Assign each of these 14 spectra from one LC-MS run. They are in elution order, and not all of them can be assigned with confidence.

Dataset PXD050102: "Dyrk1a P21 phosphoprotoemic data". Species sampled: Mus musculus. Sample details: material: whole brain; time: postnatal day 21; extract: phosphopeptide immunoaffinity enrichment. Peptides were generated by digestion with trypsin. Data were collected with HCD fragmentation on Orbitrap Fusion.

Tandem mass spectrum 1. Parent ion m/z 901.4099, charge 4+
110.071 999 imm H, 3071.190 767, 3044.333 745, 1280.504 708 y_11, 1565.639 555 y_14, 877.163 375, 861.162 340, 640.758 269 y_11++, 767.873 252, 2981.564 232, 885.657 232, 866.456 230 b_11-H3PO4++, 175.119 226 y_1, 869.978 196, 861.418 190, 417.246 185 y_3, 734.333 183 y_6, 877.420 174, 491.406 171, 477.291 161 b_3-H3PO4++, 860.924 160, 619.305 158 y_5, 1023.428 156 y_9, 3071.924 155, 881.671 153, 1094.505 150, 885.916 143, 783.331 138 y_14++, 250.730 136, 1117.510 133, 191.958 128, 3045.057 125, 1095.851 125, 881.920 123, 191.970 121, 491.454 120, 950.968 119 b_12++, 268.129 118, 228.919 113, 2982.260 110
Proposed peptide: (+304.21)-M(+15.99)K(+304.21)S(+79.97)SSSVTTSEAHPSTPC(+57.02)SSDDSDLER - 50%; alternatively (+304.21)-M(+15.99)K(+304.21)SSS(+79.97)SVTTSEAHPSTPC(+57.02)SSDDSDLER - 10%; alternatively (+304.21)-M(+15.99)K(+304.21)SSSS(+79.97)VTTSEAHPSTPC(+57.02)SSDDSDLER - 5%; alternatively (+304.21)-M(+15.99)K(+304.21)SS(+79.97)SSVTTSEAHPSTPC(+57.02)SSDDSDLER - 5%
Precursor neutral mass: 3601.610 Da

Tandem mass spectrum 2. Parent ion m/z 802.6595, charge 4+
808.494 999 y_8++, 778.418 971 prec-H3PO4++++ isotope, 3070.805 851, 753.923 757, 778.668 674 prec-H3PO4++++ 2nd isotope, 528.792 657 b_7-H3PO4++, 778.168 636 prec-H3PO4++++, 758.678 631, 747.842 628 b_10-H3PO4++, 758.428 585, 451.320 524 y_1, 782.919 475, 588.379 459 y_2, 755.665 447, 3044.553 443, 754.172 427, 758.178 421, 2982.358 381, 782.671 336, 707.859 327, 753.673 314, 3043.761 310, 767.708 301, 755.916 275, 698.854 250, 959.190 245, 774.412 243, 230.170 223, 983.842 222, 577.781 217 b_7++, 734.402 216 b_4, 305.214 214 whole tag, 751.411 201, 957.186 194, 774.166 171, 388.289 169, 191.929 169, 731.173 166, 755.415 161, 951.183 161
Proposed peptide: (+304.21)-QEATPRS(+79.97)PC(+57.02)T(+79.97)PK(+304.21)EQQLHK(+304.21) - 90%
Formula: C113[13C]21H224N32[15N]6O45P2S
Matched intensity: 39%
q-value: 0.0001
Precursor neutral mass: 3206.609 Da

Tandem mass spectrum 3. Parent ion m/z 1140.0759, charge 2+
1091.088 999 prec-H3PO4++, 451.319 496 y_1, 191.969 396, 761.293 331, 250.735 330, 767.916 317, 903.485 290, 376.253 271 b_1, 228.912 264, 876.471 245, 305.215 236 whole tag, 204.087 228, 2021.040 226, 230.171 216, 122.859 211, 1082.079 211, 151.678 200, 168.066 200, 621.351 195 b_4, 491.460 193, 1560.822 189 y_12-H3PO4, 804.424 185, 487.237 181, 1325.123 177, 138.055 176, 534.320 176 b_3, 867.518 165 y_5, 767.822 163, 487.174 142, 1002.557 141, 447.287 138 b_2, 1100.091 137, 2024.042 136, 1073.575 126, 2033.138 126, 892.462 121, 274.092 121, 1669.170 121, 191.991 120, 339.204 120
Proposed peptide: (+304.21)-AASSPNLS(+79.97)NGETESVK(+304.21) - 75%; alternatively (+304.21)-AASS(+79.97)PNLSNGETESVK(+304.21) - 5%
Precursor neutral mass: 2278.137 Da

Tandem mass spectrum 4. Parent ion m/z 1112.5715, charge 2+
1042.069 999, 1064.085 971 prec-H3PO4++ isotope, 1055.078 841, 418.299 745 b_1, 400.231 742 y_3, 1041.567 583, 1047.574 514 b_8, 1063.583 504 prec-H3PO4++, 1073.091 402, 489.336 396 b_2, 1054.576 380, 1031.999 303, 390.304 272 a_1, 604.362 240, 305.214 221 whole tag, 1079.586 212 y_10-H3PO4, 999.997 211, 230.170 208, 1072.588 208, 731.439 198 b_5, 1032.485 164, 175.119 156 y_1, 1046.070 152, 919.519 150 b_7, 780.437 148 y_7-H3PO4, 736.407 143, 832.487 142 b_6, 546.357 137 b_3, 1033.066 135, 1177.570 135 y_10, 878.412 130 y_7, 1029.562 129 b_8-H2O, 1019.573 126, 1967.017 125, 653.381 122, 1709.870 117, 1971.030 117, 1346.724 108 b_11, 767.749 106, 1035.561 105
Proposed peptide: (+304.21)-LAGGQTSQPTTPLTS(+79.97)PQR - 90%; alternatively (+304.21)-LAGGQTSQPTTPLT(+79.97)SPQR - 5%
Formula: C85[13C]7H156N25[15N]2O34P
Matched intensity: 51%
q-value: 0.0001
Precursor neutral mass: 2223.128 Da

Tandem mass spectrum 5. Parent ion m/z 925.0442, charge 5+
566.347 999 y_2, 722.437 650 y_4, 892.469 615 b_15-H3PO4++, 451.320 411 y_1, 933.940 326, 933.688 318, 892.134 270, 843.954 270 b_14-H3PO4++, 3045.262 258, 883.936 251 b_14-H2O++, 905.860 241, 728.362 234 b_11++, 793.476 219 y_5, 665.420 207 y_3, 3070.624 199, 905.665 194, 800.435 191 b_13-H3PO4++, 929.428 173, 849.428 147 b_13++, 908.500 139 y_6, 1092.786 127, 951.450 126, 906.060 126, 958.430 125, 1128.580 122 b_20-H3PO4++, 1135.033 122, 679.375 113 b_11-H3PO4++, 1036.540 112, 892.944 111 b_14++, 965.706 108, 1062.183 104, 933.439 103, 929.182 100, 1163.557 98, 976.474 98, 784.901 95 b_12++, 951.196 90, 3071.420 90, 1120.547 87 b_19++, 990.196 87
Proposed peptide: (+304.21)-SASSDRIPS(+79.97)GILESPASEANPEGHNHWASSEQDAGVDK(+304.21) - 35%; alternatively (+304.21)-SASS(+79.97)DRIPSGILESPASEANPEGHNHWASSEQDAGVDK(+304.21) - 20%; alternatively (+304.21)-SAS(+79.97)SDRIPSGILESPASEANPEGHNHWASSEQDAGVDK(+304.21) - 20%; alternatively (+304.21)-S(+79.97)ASSDRIPSGILESPASEANPEGHNHWASSEQDAGVDK(+304.21) - 15%
Precursor neutral mass: 4620.185 Da

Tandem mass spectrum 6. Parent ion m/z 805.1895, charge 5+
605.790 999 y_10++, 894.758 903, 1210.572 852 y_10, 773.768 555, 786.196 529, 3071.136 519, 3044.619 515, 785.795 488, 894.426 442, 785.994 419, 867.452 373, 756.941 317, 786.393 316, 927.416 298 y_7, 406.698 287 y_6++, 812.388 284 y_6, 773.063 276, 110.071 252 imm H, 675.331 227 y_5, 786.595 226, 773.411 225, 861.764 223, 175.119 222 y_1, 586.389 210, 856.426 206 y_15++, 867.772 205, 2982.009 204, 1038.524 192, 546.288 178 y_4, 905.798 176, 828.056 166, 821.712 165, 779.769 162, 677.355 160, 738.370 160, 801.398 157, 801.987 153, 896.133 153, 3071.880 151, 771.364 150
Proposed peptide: (+304.21)-LEGT(+79.97)PAC(+57.02)RPSEAALRDSDTSISIPSVDHEELER - 55%
Precursor neutral mass: 4020.911 Da

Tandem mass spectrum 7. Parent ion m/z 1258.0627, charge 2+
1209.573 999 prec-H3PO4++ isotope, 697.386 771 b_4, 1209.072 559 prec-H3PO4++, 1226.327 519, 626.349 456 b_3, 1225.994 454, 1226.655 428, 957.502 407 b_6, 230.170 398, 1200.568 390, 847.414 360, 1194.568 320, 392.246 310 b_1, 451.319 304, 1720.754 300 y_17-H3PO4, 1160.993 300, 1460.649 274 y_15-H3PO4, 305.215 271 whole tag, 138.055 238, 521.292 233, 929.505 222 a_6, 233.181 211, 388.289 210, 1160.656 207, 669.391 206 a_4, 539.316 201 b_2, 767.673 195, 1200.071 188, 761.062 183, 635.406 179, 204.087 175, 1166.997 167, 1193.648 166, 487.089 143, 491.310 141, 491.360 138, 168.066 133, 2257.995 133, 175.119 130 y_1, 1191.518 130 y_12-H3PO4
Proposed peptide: (+304.21)-SFSAPYPTAAAGAETC(+57.02)SS(+79.97)AER - 35%; alternatively (+304.21)-SFSAPYPTAAAGAETC(+57.02)S(+79.97)SAER - 35%; alternatively (+304.21)-SFSAPYPTAAAGAET(+79.97)C(+57.02)SSAER - 15%
Precursor neutral mass: 2514.111 Da

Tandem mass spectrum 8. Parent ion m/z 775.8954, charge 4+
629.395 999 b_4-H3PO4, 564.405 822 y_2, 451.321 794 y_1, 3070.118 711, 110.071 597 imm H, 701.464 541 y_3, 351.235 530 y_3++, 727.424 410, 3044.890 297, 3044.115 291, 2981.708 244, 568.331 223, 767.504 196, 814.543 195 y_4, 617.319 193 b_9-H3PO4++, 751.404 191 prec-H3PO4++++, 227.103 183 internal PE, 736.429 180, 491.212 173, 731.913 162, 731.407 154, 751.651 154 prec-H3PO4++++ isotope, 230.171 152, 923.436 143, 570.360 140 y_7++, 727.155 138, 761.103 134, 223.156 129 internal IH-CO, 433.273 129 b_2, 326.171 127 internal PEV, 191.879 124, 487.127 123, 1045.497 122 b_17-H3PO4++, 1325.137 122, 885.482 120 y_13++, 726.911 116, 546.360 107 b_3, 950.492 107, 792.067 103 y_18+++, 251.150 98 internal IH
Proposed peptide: (+304.21)-GAIT(+79.97)PPRSS(+79.97)PANTC(+57.02)SPEVIHLK(+304.21) - 75%; alternatively (+304.21)-GAIT(+79.97)PPRS(+79.97)SPANTC(+57.02)SPEVIHLK(+304.21) - 10%
Precursor neutral mass: 3099.552 Da

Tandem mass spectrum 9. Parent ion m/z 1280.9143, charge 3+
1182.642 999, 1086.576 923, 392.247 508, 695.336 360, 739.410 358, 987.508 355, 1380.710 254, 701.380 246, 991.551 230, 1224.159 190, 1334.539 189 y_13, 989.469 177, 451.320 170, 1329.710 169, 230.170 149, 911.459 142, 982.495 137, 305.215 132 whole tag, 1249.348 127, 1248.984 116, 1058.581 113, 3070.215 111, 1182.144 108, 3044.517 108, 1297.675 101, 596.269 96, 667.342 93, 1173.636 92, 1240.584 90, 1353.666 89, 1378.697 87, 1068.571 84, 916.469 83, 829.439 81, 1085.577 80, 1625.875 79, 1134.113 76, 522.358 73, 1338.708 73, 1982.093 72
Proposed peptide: (+304.21)-LQLGTS(+79.97)QEGQGQTGSHGELLTPTAGGPAAGC(+57.02)C(+57.02)C(+57.02)R - 20%; alternatively (+304.21)-LQLGTSQEGQGQTGSHGELLT(+79.97)PTAGGPAAGC(+57.02)C(+57.02)C(+57.02)R - 15%; alternatively (+304.21)-LQLGT(+79.97)SQEGQGQTGSHGELLTPTAGGPAAGC(+57.02)C(+57.02)C(+57.02)R - 10%; alternatively (+304.21)-LQLGTSQEGQGQTGS(+79.97)HGELLTPTAGGPAAGC(+57.02)C(+57.02)C(+57.02)R - 5%
Precursor neutral mass: 3839.721 Da

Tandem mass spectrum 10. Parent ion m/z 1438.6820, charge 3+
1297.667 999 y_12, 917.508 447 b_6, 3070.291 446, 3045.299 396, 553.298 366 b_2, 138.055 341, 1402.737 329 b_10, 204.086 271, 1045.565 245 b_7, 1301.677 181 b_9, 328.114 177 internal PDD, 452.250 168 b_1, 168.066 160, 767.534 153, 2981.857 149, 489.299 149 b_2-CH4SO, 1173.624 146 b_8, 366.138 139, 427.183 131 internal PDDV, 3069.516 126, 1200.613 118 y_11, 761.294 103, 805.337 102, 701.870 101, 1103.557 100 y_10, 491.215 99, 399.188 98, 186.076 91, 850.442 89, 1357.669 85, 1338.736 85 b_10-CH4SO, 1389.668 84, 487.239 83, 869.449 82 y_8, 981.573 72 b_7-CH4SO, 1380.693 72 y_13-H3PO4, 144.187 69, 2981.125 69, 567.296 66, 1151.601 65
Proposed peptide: (+304.21)-M(+15.99)TPPGIQQQTPDDVYSQVGTVSADT(+79.97)PPPHHGLQTSVQ - 80%
Precursor neutral mass: 4313.024 Da

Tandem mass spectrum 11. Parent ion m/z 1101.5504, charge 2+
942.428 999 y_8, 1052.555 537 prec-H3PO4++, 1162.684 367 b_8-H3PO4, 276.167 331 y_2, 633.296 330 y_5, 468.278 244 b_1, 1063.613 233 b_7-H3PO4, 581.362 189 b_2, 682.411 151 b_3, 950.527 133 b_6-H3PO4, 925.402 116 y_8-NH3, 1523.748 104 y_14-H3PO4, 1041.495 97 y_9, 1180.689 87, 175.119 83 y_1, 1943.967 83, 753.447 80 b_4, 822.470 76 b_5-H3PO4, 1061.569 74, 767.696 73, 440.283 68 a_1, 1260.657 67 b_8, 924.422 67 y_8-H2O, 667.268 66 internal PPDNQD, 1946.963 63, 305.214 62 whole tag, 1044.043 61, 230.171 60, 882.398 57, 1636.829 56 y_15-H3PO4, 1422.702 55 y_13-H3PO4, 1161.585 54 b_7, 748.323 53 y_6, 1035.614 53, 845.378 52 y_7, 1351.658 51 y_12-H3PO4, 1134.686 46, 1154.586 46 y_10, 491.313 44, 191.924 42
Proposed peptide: (+304.21)-YLTAS(+79.97)QLVPPDNQDTR - 99%
Formula: C86[13C]7H150N23[15N]2O34P
Matched intensity: 87%
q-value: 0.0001
Precursor neutral mass: 2201.086 Da

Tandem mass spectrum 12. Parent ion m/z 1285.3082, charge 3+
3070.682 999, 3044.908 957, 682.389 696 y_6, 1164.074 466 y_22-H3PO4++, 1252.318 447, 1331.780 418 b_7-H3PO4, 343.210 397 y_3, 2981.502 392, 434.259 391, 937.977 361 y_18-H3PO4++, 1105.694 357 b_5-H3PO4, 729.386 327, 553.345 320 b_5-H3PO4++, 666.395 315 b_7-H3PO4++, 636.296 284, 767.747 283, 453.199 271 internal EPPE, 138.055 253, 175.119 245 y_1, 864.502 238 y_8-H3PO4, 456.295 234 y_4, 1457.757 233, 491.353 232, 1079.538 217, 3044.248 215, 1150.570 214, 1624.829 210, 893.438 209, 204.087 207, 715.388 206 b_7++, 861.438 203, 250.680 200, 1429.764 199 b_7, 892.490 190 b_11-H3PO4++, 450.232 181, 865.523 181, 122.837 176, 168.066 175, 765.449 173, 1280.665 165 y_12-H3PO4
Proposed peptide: (+304.21)-K(+304.21)LEGS(+79.97)PEPPEEPGPNTQGDMLLS(+79.97)PELPAR - 90%
Formula: C149[13C]14H265N37[15N]4O59P2S
Matched intensity: 41%
Precursor neutral mass: 3852.903 Da

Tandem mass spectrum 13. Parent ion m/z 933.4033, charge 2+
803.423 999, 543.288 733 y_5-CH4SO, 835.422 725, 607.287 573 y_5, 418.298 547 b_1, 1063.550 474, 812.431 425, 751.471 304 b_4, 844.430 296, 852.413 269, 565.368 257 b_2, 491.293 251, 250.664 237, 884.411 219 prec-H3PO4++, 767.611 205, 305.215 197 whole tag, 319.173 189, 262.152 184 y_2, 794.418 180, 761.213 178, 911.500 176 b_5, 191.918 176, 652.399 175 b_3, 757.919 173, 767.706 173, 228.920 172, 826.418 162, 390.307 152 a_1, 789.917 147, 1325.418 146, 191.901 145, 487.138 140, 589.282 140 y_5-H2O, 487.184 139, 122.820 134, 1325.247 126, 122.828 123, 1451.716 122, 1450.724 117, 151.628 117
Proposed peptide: (+304.21)-LFSVC(+57.02)S(+79.97)T(+79.97)PTM(+15.99)SR - 95%
Formula: C66[13C]7H123N17[15N]2O29P2S2
Matched intensity: 35%
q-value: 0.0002
Precursor neutral mass: 1864.792 Da

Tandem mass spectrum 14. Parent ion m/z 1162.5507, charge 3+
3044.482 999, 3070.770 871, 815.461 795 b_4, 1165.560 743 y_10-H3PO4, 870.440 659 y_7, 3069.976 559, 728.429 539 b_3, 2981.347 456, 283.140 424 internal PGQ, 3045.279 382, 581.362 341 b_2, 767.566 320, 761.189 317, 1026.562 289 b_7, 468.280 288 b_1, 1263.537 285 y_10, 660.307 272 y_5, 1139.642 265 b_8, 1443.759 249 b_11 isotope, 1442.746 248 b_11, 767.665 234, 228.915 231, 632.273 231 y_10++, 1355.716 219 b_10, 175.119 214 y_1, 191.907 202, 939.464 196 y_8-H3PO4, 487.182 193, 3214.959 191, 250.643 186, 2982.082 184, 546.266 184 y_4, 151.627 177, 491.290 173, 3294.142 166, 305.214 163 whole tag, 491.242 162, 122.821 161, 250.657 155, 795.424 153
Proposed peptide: (+304.21)-YIFSPGGLSESPGQLEQQPES(+79.97)PLNENQR - 99%
Formula: C142[13C]7H231N38[15N]2O54P
Matched intensity: 51%
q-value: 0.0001
Precursor neutral mass: 3484.630 Da